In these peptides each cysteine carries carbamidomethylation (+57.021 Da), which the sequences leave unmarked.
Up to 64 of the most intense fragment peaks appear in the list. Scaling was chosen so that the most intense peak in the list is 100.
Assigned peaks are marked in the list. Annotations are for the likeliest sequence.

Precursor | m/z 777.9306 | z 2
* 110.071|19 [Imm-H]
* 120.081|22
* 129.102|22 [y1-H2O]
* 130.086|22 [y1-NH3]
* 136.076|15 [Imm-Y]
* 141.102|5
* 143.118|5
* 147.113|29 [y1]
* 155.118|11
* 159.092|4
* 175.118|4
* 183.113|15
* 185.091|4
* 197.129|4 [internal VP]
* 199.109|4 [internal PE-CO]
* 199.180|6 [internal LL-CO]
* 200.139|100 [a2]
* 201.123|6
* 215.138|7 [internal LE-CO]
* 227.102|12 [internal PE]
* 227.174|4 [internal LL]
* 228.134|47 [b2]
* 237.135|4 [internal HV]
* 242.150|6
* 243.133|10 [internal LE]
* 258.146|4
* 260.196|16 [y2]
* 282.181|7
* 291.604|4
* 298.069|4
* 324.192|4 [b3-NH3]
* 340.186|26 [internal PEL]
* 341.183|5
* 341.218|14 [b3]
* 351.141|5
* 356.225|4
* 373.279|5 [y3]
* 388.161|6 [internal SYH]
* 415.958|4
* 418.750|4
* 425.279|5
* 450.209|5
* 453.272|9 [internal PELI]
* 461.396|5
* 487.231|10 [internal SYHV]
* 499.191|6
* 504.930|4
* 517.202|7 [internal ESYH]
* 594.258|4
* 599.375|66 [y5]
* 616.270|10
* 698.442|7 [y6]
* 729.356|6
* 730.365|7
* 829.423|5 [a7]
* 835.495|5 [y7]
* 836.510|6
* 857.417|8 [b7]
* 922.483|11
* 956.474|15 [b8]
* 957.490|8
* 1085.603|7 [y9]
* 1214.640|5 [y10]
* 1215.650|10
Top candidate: NLLESYHVPELIK, 0.99
Chemical formula: C72H115N17O21
Precursor mass error: +0.8 ppm
Matched intensity: 72%
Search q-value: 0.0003
Species: Homo sapiens
Measured neutral mass: 1553.847 Da
Order taken from the database: N1-L2, S5-Y6, P9-E10

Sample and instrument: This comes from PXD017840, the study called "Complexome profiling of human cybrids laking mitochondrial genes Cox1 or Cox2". The analysed material came from Homo sapiens. The sample: run type: fraction series; strain: 143B osteosarcoma-derived cybrid; genotype: lacking mitochondrial MT-CO2 (Cox2); extract: blue-native gel slice, in-gel tryptic digest; fraction: 31. Protein cleavage by trypsin. Instrument = Q Exactive; fragmentation = HCD.